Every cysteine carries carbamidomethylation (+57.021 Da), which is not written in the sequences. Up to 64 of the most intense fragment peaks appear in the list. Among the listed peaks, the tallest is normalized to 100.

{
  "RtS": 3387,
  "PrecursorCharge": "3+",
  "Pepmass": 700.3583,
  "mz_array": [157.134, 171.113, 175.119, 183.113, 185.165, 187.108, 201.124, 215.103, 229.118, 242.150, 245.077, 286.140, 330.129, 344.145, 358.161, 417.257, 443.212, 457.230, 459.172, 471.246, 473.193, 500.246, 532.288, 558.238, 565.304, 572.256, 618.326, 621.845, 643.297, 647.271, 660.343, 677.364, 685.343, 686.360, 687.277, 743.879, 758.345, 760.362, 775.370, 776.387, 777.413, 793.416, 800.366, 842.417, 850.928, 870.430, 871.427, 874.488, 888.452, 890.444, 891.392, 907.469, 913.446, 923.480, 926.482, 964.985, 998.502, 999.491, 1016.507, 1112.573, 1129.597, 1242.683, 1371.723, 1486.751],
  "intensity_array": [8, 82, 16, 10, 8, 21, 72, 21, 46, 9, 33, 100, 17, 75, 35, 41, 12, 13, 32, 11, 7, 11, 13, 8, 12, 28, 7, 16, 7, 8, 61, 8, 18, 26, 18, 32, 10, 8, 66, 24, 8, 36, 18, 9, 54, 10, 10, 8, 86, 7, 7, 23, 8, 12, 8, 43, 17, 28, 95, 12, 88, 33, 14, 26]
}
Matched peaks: 417.26 is y3 +NRK, 532.29 is y4 +D, 660.34 is y5 +Q, 775.37 is y6 +D, 888.45 is y7 +L, 1016.51 is y8 +Q, 1129.60 is y9 +L, 565.30 is y9++, 1242.68 is y10 +L, 621.85 is y10++, 1371.72 is y11 +E, 686.36 is y11++, 1486.75 is y12 +D, 743.88 is y12++, 793.42 is y13++ +V, 850.93 is y14++ +D, 907.47 is y15++ +L, 964.99 is y16++ +D, 171.11 is b2 +GI, 286.14 is b3 +D, 758.35 is y6-NH3, 871.43 is y7-NH3, 998.50 is y8-H2O, 999.49 is y8-NH3, 500.25 is y8-NH3++, 1112.57 is y9-NH3, 677.36 is y11-H2O++, 842.42 is y14-NH3++, 187.11 is int DV-CO, 201.12 is int ID-CO, 215.10 is int DV, 229.12 is int ID, 242.15 is int LQ, 245.08 is int DE, 330.13 is int DVD, 344.15 is int DLD, 358.16 is int DEL, 443.21 is int DLDV, 457.23 is int IDLD, 459.17 is int DVDE, 471.25 is int DELL
Likeliest peptide: GIDLDVDELLQLDQDNRK
Confidence in the match: very strong
Chemical formula: C88H147N25O34
Organism: Frankia alni
Order not fixed by the main ion series: G1-I2, N16-K18

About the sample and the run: Sample organism: Frankia alni ACN14a. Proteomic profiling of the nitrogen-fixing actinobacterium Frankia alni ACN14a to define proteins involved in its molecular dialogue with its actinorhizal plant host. Sample conditions: strain: ACN14a. Proteins were proteolysed with trypsin. These spectra were measured on Q Exactive.